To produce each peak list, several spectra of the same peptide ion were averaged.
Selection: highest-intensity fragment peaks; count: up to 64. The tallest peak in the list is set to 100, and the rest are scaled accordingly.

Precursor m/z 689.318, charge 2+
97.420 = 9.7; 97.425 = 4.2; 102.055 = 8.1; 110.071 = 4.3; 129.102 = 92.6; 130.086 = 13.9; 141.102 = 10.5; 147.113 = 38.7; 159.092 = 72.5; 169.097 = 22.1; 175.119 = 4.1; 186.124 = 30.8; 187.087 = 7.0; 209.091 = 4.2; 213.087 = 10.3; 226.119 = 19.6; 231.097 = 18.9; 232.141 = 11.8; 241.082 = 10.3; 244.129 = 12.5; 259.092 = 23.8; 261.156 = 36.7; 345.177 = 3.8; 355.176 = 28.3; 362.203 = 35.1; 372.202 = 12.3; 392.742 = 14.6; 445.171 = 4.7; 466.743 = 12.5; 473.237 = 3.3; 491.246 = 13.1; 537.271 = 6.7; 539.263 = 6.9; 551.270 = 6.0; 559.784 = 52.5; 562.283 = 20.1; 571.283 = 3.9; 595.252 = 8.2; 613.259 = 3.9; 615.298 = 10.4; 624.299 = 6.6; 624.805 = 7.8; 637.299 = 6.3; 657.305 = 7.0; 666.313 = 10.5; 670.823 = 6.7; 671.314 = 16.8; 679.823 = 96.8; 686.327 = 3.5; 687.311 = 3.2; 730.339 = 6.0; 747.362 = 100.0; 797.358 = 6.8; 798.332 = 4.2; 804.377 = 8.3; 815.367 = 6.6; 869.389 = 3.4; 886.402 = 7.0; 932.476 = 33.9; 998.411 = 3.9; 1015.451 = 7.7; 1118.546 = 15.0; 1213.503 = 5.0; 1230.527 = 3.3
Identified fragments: 102.055 = a1, 129.102 = y1-H2O, 130.086 = y1-NH3, 147.113 = y1, 159.092 = immonium W, 231.097 = a2, 241.082 = b2-H2O, 244.129 = y2-NH3, 259.092 = b2, 261.156 = y2, 345.177 = y3-NH3, 362.203 = y3, 445.171 = b3, 473.237 = y4-H2O, 491.246 = y4, 551.270 = y9-H2O^2, 562.283 = y5, 613.259 = b4-H2O, 730.339 = y7-NH3, 747.362 = y7, 1213.503 = b10-H2O
Hits: {"EEWK[+58.0055]GQAETNK": "99%"}
Chemical formula: C58H88N16O23
Monoisotopic mass: 1376.6208 Da
Cleavages seen: 8 of 10
Protein: Aspartate-semialdehyde dehydrogenase (asd, P0A9Q9)
Residues: 241-251
Taxon: Escherichia coli
Residues whose order the peaks leave open: G5-Q6

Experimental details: The biological material was derived from Escherichia coli. The method of fragmentation was HCD.